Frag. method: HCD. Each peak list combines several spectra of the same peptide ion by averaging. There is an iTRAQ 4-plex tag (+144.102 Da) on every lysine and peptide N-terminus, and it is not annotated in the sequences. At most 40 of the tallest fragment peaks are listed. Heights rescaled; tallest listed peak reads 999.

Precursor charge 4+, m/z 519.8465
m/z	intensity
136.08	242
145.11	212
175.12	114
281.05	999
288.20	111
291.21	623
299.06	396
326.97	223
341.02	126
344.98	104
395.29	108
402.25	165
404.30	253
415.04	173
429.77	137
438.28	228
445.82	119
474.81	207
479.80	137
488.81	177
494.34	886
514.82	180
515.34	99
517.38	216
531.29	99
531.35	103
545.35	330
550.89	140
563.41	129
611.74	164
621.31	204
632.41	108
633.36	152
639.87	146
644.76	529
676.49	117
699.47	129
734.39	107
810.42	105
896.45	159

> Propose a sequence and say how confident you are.
  VYKPSLLPTILKK [99%]

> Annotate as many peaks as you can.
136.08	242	imm(Y)
145.11	212	intact tag
175.12	114	none
281.05	999	none
288.20	111	none
291.21	623	y1
299.06	396	none
326.97	223	none
341.02	126	none
344.98	104	none
395.29	108	y4++
402.25	165	none
404.30	253	none
415.04	173	none
429.77	137	none
438.28	228	none
445.82	119	y5++
474.81	207	none
479.80	137	b6-H2O++
488.81	177	b6++
494.34	886	y6++
514.82	180	none
515.34	99	precursor-H2O++++
517.38	216	none
531.29	99	none
531.35	103	none
545.35	330	b7++
550.89	140	y7++
563.41	129	y2
611.74	164	y12+++
621.31	204	none
632.41	108	none
633.36	152	none
639.87	146	none
644.76	529	none
676.49	117	y3
699.47	129	y10++
734.39	107	none
810.42	105	none
896.45	159	none

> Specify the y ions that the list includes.
y1, y2, y3, y4, y5, y6, y7, y10 and y12.

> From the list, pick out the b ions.
b6 and b7.